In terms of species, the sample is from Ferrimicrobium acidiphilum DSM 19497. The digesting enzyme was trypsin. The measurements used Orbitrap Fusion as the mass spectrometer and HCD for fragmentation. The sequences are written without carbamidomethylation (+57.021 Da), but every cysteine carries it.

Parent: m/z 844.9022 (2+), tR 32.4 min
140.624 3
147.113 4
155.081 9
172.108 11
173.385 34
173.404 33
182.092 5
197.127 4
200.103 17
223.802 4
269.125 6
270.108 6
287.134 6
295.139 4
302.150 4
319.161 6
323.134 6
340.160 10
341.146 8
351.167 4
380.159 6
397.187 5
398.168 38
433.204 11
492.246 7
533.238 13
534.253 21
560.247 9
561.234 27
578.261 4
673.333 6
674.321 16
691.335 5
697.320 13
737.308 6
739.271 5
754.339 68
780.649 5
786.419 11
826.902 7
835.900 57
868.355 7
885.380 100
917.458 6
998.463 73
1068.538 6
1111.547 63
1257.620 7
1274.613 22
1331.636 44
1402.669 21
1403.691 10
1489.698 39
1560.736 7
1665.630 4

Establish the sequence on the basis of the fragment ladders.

Given a precursor m/z of 844.9022 and a charge of 2+, the neutral mass equals 1687.790 Da.

y ladder, starting at 19.018 for water plus a proton, read from the C-terminus:
y1 147.113: +128.095 = K
y3 319.161: +172.048 = possibly D + G (order not shown)
y4 433.204: +114.043 = N
y5 534.253: +101.049 = T
y6 697.320: +163.067 = Y
y7 754.339: +57.019 = G
y8 885.380: +131.041 = M
y9 998.463: +113.083 = L/I
y10 1111.547: +113.084 = L/I
y11 1274.613: +163.066 = Y
y12 1331.636: +57.023 = G
y13 1402.669: +71.033 = A
y14 1489.698: +87.029 = S
y15 1560.736: +71.038 = A
Last y ion to MH+: 128.06 = Q

b series, N-terminal end first, starting from the mass of a proton (1.007):
b2 200.103: +199.096 = possibly A + Q (order not shown)
b3 287.134: +87.031 = S
b? 578.261: +291.127 = possibly Q + Y (order not shown)
b? 691.335: +113.074 = L/I

Sequence with mass gaps: QASAGYLLMGYTN[gap 172.048]K. Leu and Ile weigh the same, so both are written L.

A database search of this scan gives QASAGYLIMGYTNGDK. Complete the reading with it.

172.048: GD, 172.048 by calculation
Its calculated mass is 1687.788 Da, and the precursor gives 1687.790.

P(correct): 0.99
Fragment matches: 885.380 [y8]; 998.463 [y9]; 754.339 [y7]; 1111.547 [y10]; 835.900 [precursor-H2O²⁺]; 1331.636 [y12]; 1489.698 [y14]; 398.168 [b5-NH3]; 561.234 [b6-NH3]; 1274.613 [y11]; 534.253 [y5]; 1402.669 [y13]; 200.103 [b2]; 674.321 [b7-NH3]; 697.320 [y6]; 172.108 [a2]; 786.419 [b8-H2O]; 433.204 [y4]; 340.160 [b4-H2O]; 560.247 [b6-H2O]; 341.146 [b4-NH3]; 1560.736 [y15]; 868.355 [y8-NH3]; 319.161 [y3]; 673.333 [b7-H2O]; 737.308 [y7-NH3]; 287.134 [b3]; 917.458 [b9-H2O]; 270.108 [b3-NH3]; 269.125 [b3-H2O]; 397.187 [b5-H2O]; 691.335 [b7]; 182.092 [b2-H2O]; 578.261 [b6]; 147.113 [y1]